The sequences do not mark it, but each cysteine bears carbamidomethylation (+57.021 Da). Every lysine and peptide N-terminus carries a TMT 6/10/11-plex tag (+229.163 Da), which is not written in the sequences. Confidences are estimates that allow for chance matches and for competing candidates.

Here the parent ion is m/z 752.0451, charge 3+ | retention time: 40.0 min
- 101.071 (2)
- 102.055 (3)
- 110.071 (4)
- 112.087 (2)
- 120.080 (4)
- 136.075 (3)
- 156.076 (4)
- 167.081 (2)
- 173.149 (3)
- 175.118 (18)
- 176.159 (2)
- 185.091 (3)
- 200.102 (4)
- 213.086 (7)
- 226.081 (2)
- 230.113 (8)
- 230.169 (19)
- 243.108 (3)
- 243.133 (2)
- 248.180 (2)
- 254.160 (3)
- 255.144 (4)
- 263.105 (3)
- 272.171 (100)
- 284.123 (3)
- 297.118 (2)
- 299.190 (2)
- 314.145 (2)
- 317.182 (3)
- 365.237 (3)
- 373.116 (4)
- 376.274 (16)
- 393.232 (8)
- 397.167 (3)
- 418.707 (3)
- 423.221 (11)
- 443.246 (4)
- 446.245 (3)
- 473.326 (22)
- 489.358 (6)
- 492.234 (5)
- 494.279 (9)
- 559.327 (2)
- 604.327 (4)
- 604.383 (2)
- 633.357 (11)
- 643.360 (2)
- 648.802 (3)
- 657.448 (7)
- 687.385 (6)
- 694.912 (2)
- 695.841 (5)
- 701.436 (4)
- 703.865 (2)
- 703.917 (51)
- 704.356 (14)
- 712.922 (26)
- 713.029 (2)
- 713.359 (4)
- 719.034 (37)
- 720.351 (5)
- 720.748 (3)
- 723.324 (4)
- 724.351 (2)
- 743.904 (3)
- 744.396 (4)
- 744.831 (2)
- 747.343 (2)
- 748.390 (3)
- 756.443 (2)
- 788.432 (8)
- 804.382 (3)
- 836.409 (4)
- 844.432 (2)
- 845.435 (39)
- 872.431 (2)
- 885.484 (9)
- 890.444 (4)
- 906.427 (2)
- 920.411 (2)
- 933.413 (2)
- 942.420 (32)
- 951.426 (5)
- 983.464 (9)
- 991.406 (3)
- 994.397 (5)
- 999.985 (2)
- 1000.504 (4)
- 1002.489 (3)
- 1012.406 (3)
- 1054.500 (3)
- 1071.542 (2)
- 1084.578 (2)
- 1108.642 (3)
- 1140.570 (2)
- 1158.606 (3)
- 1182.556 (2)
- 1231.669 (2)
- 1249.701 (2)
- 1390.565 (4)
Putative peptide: TDIQTPDASLDS(ph)PDLK
Assignment confidence: 90%
Other candidates: none in contention
Modified residues: phosphorylation on S12
Formula: C88[13C]8H159N20[15N]2O37P
Calculated mass: 2253.1183 Da
Error: -2.1 ppm
Cleavages seen: 12 of 15
Organism: Danio rerio
Residues the ladder does not order: T1-D2, S9-L10, D11-S12
Fragment annotation: Imm-Q (101.071) | intact tag (230.169) | y1 (376.274) | y6-H3PO4^2+ (443.246) | b2 (446.245) | y2 (489.358) | y6^2+ (492.234) | b3 (559.327) | y3 (604.383) | b4 (687.385) | y4 (701.436) | b5 (788.432) | b6 (885.484) | y6 (983.464) | b7 (1000.504) | b8 (1071.542) | b9-H2O (1140.570)
Probable co-eluting peptide: GS(ph)LSSLEAQNIPDCPK, 3+, precursor 752.04. Ions: y2 (473.326) | y3 (633.357) | y5 (845.435) | b8 (1054.500) | b9 (1182.556)

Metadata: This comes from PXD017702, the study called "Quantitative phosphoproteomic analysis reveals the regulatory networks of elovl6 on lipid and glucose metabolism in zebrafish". Sampled organism(s): Danio rerio. Experimental condition: material: liver; extract: IMAC phosphopeptide enrichment; tmt mix: wild type and elovl6 knockout livers. Digestion enzyme: trypsin. Fragment spectra were generated by HCD and measured on Q Exactive Plus.